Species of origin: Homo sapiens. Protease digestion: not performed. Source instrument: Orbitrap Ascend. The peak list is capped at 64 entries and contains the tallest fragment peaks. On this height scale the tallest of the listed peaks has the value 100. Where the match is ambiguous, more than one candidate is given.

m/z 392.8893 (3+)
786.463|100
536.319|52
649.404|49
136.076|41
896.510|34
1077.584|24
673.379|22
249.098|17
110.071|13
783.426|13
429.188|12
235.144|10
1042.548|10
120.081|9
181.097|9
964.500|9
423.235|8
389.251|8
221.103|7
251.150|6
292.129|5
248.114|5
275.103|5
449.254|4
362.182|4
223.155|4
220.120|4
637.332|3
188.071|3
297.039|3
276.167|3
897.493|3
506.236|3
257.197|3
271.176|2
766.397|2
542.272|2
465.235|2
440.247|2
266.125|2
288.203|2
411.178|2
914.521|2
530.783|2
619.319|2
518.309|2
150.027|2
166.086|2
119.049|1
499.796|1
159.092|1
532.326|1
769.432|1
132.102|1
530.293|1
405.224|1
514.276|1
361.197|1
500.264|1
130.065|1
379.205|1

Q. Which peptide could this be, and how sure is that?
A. VYQHLFTRI - 99%

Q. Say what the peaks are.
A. 110.07 -> Imm-H, 120.08 -> Imm-F, 132.10 -> y1, 136.08 -> Imm-Y, 223.16 -> int. HL-CO, 235.14 -> a2, 251.15 -> int. HL, 266.13 -> int. QH, 271.18 -> y2-NH3, 288.20 -> y2, 292.13 -> int. YQ, 389.25 -> y3, 405.22 -> int. FTR, 429.19 -> int. YQH, 449.25 -> y7-NH3++, 514.28 -> b8-H2O++, 518.31 -> y4-H2O, 530.29 -> y8-H2O++, 530.78 -> y8-NH3++, 536.32 -> y4, 542.27 -> int. YQHL, 649.40 -> y5, 769.43 -> y6-NH3, 786.46 -> y6, 896.51 -> y7-H2O, 897.49 -> y7-NH3, 914.52 -> y7, 1077.58 -> y8

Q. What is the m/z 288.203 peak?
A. m/z 288.203 is labelled y2, which refers to the last 2 residues (RI), charge 1+.

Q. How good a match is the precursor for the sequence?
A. The theoretical value, m/z 392.8890, yields a relative error of +0.8 ppm.

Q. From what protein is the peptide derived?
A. AP-5 complex subunit zeta-1 (AP5Z1, O43299), residues 388 to 396.

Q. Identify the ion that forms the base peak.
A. m/z 786.463 is y6: the last 6 residues (HLFTRI), charge 1+.